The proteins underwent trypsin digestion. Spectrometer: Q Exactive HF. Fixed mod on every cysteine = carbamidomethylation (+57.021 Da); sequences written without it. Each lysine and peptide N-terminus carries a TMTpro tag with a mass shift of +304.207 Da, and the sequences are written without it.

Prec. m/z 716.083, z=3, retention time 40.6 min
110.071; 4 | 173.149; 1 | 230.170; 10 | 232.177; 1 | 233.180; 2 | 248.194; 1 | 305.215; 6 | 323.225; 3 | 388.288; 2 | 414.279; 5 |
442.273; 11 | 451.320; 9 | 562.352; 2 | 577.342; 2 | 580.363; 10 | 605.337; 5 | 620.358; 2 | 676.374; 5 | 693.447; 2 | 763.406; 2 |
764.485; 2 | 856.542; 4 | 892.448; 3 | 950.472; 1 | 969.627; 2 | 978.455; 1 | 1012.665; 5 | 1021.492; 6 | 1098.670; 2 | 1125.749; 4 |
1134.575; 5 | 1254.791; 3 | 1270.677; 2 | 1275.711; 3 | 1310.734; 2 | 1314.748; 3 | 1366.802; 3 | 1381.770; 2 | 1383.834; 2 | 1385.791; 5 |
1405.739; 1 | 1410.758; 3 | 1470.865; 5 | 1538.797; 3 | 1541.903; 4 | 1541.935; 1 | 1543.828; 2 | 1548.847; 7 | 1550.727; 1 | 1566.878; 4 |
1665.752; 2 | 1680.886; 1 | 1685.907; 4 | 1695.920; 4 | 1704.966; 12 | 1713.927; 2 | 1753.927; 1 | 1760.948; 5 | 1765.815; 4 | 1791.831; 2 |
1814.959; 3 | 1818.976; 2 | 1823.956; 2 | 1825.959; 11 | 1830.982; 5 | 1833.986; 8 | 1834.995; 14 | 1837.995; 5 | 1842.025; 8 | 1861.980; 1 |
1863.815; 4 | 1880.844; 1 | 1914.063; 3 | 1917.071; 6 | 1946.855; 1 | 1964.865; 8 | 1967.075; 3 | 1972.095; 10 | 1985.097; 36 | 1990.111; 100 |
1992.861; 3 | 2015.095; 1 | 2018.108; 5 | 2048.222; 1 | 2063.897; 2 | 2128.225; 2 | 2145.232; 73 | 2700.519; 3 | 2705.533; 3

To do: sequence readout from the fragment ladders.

Precursor m/z 716.083 at 3+ works out to 2145.227 Da neutral mass.

y ions: C-terminus first, starting mass water plus a proton (19.018):
y1 451.320: +432.302 = K(+304.21)
y2 580.363: +129.043 = E
y3 1012.665: +432.302 = K(+304.21)
y4 1125.749: +113.084 = L/I
y5 1254.791: +129.042 = E
y6 1383.834: +129.043 = E
y7 1470.865: +87.031 = S
y8 1541.903: +71.038 = A
y9 1704.966: +163.063 = Y
From the last y ion up to MH+: 441.27 = H with the terminal +304.21

b series from the N-terminal end, starting value H+ (1.007):
b1 442.273: +441.266 = H with the terminal +304.21
b2 605.337: +163.064 = Y
b3 676.374: +71.037 = A
b4 763.406: +87.032 = S
b5 892.448: +129.042 = E
b6 1021.492: +129.044 = E
b7 1134.575: +113.083 = L/I
b8 1566.878: +432.303 = K(+304.21)
b9 1695.920: +129.042 = E
MH+ minus water minus the last b ion: 432.30 = K(+304.21)

It matches HYASEEIKEK, which is 2145.225 Da by calculation. The steps do not tell L from I, so the letters chosen there are not shown by the ladders.

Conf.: 99%
Matched peaks: 110.071 immonium H, 305.215 cleaved tag, 414.279 a1, 442.273 b1, 451.320 y1, 562.352 y2-H2O, 577.342 a2, 580.363 y2, 605.337 b2, 676.374 b3, 763.406 b4, 892.448 b5, 1012.665 y3, 1021.492 b6, 1125.749 y4, 1134.575 b7, 1254.791 y5, 1366.802 y6-NH3, 1383.834 y6, 1470.865 y7, 1541.903 y8, 1566.878 b8, 1695.920 b9, 1704.966 y9